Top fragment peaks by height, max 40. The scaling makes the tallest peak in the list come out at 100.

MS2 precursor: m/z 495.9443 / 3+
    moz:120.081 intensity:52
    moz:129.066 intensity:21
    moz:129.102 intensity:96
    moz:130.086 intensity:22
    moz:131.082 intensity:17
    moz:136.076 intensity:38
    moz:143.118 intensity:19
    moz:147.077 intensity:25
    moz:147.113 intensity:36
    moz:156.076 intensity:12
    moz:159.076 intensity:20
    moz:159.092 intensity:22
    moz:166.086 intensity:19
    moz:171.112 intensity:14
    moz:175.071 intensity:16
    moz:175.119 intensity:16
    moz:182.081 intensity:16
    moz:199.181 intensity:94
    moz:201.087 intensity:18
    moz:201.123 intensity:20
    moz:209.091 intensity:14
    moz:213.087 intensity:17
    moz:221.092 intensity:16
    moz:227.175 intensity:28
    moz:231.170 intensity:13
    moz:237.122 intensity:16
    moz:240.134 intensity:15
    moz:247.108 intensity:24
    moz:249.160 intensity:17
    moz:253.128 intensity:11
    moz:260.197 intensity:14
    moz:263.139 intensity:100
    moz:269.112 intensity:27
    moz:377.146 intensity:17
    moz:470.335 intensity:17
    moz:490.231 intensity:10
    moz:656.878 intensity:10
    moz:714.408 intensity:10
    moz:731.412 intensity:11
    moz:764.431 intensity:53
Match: SSAEEAALKEPIIK
Probability correct: 80%
Alternatives: none close
Fragment annotation:
    moz:120.081 intensity:52 ion:n/a
    moz:129.066 intensity:21 ion:n/a
    moz:129.102 intensity:96 ion:y1-H2O
    moz:130.086 intensity:22 ion:y1-NH3
    moz:131.082 intensity:17 ion:n/a
    moz:136.076 intensity:38 ion:n/a
    moz:143.118 intensity:19 ion:n/a
    moz:147.077 intensity:25 ion:a2
    moz:147.113 intensity:36 ion:y1
    moz:156.076 intensity:12 ion:n/a
    moz:159.076 intensity:20 ion:n/a
    moz:159.092 intensity:22 ion:n/a
    moz:166.086 intensity:19 ion:n/a
    moz:171.112 intensity:14 ion:n/a
    moz:175.071 intensity:16 ion:b2
    moz:175.119 intensity:16 ion:n/a
    moz:182.081 intensity:16 ion:n/a
    moz:199.181 intensity:94 ion:n/a
    moz:201.087 intensity:18 ion:n/a
    moz:201.123 intensity:20 ion:n/a
    moz:209.091 intensity:14 ion:n/a
    moz:213.087 intensity:17 ion:n/a
    moz:221.092 intensity:16 ion:n/a
    moz:227.175 intensity:28 ion:n/a
    moz:231.170 intensity:13 ion:n/a
    moz:237.122 intensity:16 ion:n/a
    moz:240.134 intensity:15 ion:n/a
    moz:247.108 intensity:24 ion:n/a
    moz:249.160 intensity:17 ion:n/a
    moz:253.128 intensity:11 ion:n/a
    moz:260.197 intensity:14 ion:y2
    moz:263.139 intensity:100 ion:n/a
    moz:269.112 intensity:27 ion:n/a
    moz:377.146 intensity:17 ion:n/a
    moz:470.335 intensity:17 ion:y4
    moz:490.231 intensity:10 ion:n/a
    moz:656.878 intensity:10 ion:n/a
    moz:714.408 intensity:10 ion:n/a
    moz:731.412 intensity:11 ion:n/a
    moz:764.431 intensity:53 ion:n/a

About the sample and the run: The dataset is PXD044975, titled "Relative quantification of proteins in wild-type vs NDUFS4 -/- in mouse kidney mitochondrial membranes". The sample material stems from Mus musculus. Experimental condition: material: kidney mitochondrial membranes; genotype: Ndufs4 knockout (-/-); health: Leigh syndrome model; time: age 4-5 weeks. enzyme=trypsin. The instrument in this experiment was Q Exactive HF; ions were fragmented by HCD.